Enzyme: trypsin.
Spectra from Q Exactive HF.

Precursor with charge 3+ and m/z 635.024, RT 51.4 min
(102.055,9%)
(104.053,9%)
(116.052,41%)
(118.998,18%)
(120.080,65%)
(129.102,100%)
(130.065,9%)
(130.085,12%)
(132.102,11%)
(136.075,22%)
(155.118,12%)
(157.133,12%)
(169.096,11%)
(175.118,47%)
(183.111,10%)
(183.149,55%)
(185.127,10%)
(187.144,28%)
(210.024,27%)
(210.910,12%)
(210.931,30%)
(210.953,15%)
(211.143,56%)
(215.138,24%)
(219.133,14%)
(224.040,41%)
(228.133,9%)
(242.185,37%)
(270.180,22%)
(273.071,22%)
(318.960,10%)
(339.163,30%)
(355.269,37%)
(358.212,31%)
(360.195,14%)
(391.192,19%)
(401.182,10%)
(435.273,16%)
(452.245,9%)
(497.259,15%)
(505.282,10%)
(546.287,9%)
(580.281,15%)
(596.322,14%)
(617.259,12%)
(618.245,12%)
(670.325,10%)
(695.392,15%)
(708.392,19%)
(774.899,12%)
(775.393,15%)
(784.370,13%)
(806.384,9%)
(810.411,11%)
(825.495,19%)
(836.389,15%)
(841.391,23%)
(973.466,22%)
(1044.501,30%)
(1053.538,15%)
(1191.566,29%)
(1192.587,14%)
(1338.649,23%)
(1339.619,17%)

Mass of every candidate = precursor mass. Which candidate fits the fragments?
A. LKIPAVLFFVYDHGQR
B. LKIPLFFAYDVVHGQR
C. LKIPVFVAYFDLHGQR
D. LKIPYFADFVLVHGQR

Choose B, LKIPLFFAYDVVHGQR. b and y ions with a match: 6 for A, 11 for B, 6 for C and 7 for D.

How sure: high
Assigned peaks: 120.08 = immonium F, 136.08 = immonium Y, 175.12 = y1, 242.19 = b2, 355.27 = b3, 358.21 = int(PLF), 360.20 = y3, 497.26 = y4, 596.32 = y5, 695.39 = y6, 774.90 = y13++, 810.41 = y7, 973.47 = y8, 1044.50 = y9, 1191.57 = y10, 1338.65 = y11